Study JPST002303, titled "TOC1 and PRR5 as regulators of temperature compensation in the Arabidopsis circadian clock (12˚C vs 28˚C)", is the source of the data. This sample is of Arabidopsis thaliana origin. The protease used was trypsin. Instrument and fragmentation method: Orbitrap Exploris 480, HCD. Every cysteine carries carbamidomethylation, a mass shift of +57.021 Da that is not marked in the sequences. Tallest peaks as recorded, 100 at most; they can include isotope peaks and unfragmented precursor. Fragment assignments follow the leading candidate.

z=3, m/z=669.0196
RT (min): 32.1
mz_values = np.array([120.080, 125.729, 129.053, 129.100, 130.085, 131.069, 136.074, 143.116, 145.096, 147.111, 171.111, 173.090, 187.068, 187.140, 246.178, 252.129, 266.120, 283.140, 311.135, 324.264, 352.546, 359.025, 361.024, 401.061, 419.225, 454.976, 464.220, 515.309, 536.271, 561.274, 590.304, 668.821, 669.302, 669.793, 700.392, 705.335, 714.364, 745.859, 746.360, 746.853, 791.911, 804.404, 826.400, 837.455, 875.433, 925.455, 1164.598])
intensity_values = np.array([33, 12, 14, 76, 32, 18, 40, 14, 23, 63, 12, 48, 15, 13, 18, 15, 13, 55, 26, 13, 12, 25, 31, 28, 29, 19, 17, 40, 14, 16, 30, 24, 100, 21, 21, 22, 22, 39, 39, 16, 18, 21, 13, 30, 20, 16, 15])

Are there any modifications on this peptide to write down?
The answer is no.

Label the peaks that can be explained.
147.111,y1
246.178,y2
515.309,y5
700.392,y7
837.455,y8
419.225,y8++
311.135,b2
561.274,b4
826.400,b6
464.220,b7++
745.859,b12++
129.100,y1-H2O
130.085,y1-NH3
714.364,y13-NH3++
283.140,a2
145.096,AT-CO internal
173.090,AT internal
266.120,HQ internal
120.080,immonium F
136.074,immonium Y
746.360,b12++ M+1

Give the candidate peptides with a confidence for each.
YFLHQHTIQHGQPATVK (0.99)

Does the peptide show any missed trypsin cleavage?
The peptide contains none.